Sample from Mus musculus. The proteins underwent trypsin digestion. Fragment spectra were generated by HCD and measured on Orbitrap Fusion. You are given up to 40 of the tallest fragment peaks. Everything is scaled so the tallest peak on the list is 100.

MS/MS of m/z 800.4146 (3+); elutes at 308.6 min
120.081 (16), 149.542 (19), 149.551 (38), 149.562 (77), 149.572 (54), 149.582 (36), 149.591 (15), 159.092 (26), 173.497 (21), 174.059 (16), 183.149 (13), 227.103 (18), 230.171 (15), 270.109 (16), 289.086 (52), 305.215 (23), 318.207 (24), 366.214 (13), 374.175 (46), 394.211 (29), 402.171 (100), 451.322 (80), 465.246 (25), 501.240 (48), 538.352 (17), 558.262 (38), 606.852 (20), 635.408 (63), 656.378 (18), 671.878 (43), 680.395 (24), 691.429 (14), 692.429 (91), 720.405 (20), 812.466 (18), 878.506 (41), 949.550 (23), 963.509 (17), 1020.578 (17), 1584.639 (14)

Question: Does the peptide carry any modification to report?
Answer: Yes. Mods: acetylation on the N-terminus and a TMTpro tag on K21.

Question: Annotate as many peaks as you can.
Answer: 451.322 is y(1) | 538.352 is y(2) | 635.408 is y(3) | 318.207 is y(3)²⁺ | 692.429 is y(4) | 878.506 is y(5) | 949.550 is y(6) | 1020.578 is y(7) | 671.878 is y(11)²⁺ | 174.059 is b(1) | 289.086 is b(2) | 402.171 is b(3) | 501.240 is b(4) | 558.262 is b(5) | 374.175 is a(3) | 227.103 is internal PE | 394.211 is internal PGPAA | 465.246 is internal PGPAAA | 159.092 is Imm-W | 305.215 is tag ion

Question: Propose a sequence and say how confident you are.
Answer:
1. [+42.0106]-MDLVGVSSPEPGPAAAWGPSK[+304.2071]: 99%

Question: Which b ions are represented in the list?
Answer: b1, b2, b3, b4 and b5.

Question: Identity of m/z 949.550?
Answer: The ion y(6) gives the peak at m/z 949.550; it corresponds to the last 6 residues (AWGPSK), charge 1+.

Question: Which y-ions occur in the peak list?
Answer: y1, y2, y3, y4, y5, y6, y7 and y11.